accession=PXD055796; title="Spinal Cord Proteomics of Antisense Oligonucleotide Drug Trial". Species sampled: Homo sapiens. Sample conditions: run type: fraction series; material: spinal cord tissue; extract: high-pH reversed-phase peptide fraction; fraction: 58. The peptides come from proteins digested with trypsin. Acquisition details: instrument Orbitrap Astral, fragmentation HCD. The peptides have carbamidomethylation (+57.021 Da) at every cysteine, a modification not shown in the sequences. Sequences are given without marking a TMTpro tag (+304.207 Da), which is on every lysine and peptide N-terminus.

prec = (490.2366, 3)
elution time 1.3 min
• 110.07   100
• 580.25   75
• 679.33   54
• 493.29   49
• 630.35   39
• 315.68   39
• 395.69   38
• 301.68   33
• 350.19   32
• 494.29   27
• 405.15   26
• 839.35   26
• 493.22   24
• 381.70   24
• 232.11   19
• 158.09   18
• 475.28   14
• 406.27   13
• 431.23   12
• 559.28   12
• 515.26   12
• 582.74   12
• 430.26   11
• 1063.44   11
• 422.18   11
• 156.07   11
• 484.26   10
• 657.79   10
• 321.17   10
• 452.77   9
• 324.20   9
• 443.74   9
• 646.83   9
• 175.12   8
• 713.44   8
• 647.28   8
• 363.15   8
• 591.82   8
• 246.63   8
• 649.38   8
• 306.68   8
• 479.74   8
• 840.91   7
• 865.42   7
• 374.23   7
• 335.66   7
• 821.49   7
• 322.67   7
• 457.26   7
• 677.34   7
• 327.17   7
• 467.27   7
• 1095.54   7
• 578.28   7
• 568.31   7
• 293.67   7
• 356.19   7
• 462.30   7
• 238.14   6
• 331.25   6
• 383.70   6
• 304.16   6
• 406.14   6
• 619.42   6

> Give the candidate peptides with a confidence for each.
TSHCVSASCR, probability 0.99

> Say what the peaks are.
immonium H 110.07, y1-NH3 158.09, y1 175.12, b3-H2O^2+ 306.68, b3^2+ 315.68, b4^2+ 395.69, y3-NH3 405.15, b1 406.27, y3 422.18, b2-H2O 475.28, b6-H2O^2+ 479.74, y4 493.22, b2 493.29, b7-H2O^2+ 515.26, y5 580.25, b3 630.35, y6 679.33, y7 839.35, y9 1063.44

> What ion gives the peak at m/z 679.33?
The annotation at m/z 679.33 is y6, which stands for the last 6 residues (VSASCR), charge 1+.

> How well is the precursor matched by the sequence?
Calculated m/z 490.2367 implies an error of -0.2 ppm.

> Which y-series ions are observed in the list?
y1, y3, y4, y5, y6, y7 and y9.

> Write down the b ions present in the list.
b1, b2, b3 and b4.